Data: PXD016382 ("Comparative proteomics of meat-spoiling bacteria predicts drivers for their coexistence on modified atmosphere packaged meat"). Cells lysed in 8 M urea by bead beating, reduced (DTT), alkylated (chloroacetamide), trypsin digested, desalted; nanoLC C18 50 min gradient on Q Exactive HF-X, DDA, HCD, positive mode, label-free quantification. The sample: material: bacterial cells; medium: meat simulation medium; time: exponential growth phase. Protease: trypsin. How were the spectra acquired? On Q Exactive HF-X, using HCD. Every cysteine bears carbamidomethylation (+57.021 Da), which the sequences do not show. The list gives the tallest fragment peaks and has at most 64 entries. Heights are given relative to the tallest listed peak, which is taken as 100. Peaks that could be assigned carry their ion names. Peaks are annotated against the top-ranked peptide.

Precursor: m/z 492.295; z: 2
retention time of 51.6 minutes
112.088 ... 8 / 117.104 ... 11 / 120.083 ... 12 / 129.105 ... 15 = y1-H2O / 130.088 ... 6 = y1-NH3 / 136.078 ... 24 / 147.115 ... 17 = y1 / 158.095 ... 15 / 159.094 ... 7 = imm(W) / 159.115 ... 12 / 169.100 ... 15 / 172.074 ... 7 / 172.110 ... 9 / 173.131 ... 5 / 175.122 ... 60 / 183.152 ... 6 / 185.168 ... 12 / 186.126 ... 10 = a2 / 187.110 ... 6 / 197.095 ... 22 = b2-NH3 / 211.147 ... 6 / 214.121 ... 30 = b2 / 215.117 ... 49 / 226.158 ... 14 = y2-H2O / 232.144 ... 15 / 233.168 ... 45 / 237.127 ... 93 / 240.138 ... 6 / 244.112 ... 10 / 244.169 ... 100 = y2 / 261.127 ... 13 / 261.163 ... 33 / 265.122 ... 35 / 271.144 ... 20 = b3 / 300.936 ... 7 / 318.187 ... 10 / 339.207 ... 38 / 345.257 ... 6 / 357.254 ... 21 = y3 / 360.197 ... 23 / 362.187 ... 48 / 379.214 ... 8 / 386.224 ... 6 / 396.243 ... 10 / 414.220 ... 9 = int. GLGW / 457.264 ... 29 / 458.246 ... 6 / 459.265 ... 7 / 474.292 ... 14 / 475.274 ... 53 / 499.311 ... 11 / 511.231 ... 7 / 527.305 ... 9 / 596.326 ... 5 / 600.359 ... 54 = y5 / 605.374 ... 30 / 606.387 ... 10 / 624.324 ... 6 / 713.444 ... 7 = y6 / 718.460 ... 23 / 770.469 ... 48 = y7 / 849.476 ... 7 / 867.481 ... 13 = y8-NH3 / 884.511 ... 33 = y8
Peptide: VNGLGWLPK
Match confidence: 99%
Not ruled out: none
Modified residues: none | Elemental formula: C47H74N12O11 | Cleavages seen: 7 of 8 | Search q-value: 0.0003 | Order not shown by the fragments: G5-W6